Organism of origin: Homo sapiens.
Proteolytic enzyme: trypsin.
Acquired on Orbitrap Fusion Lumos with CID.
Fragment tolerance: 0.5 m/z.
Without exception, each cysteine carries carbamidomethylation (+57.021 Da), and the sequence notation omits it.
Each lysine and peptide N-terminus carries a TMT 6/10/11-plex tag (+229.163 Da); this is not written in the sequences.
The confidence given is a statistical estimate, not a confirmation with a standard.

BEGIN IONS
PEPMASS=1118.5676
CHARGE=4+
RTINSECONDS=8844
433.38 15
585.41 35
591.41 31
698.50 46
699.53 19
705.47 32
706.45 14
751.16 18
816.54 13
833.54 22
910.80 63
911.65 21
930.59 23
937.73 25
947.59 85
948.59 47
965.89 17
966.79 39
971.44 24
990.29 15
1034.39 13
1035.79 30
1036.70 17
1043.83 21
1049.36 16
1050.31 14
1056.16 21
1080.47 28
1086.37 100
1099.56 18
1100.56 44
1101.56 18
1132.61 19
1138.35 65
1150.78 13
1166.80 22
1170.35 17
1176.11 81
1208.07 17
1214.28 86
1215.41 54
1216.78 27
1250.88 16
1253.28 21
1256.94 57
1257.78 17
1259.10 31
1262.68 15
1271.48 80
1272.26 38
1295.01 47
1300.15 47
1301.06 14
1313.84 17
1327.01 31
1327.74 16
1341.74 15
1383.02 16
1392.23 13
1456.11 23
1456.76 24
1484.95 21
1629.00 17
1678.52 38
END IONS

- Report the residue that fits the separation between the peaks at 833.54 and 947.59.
  The step is 114.05; asparagine (N) has residue mass 114.04 and matches it.

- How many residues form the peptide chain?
  Number of residues: 39.

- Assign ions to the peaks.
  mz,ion
433.38,y_2
585.41,b_3
591.41,y_4
698.50,b_4
699.53,b_4 13C
705.47,y_5
706.45,y_5 13C
751.16,b_12^2
833.54,y_6
910.80,b_15^2
930.59,y_7-NH3
937.73,y_17^2
947.59,y_7
948.59,y_7 13C
1035.79,b_17^2
1099.56,b_18^2 or y_9-H2O
1216.78,y_10
1271.48,b_21^2
1300.15,b_22^2
1327.01,y_24^2
1327.74,y_11-NH3
1456.11,b_26^2

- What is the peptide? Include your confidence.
  ILEIPGPGDNQHFGDLHQTELGPSGAGCQVGINQNGTGK [confident, 99%]